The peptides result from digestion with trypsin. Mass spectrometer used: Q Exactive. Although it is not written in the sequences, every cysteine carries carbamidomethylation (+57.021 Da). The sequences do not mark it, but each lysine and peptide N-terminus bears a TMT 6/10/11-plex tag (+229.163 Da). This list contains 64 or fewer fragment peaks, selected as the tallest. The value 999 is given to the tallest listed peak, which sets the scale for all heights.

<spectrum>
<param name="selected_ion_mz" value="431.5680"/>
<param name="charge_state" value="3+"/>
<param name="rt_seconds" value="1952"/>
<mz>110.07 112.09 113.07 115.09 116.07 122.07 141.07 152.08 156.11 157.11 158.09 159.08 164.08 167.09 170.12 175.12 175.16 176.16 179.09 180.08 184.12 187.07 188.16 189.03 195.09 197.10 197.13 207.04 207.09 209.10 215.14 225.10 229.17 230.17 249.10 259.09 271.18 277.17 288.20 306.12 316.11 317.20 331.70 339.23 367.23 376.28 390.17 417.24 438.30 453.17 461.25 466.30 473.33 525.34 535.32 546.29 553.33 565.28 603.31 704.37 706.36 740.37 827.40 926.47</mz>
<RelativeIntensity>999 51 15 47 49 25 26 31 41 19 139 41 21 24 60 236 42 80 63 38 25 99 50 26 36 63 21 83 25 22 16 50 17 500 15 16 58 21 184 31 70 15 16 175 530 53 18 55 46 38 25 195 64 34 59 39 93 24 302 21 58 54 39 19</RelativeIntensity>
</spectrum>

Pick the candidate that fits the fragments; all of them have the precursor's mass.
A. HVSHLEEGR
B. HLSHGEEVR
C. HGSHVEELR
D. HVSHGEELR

Choice D, HVSHGEELR. Matches (b and y ions) = 10 for A, 4 for B, 7 for C and 13 for D.

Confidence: secure, 99%
Fragment ions:
* 175.12 = y1
* 288.20 = y2
* 417.24 = y3
* 546.29 = y4
* 603.31 = y5
* 740.37 = y6
* 827.40 = y7
* 926.47 = y8
* 367.23 = b1
* 184.12 = b1++
* 466.30 = b2
* 553.33 = b3
* 277.17 = b3++
* 157.11 = y1-H2O
* 158.09 = y1-NH3
* 271.18 = y2-NH3
* 535.32 = b3-H2O
* 339.23 = a1
* 438.30 = a2
* 525.34 = a3
* 159.08 = internal GE-CO
* 167.09 = internal HG-CO
* 187.07 = internal GE
* 195.09 = internal HG
* 197.10 = internal SH-CO
* 207.09 = internal SH-H2O
* 225.10 = internal SH
* 259.09 = internal EE
* 316.11 = internal GEE
* 453.17 = internal HGEE
* 110.07 = H immonium
* 112.09 = R-NH3 immonium
* 230.17 = tag ion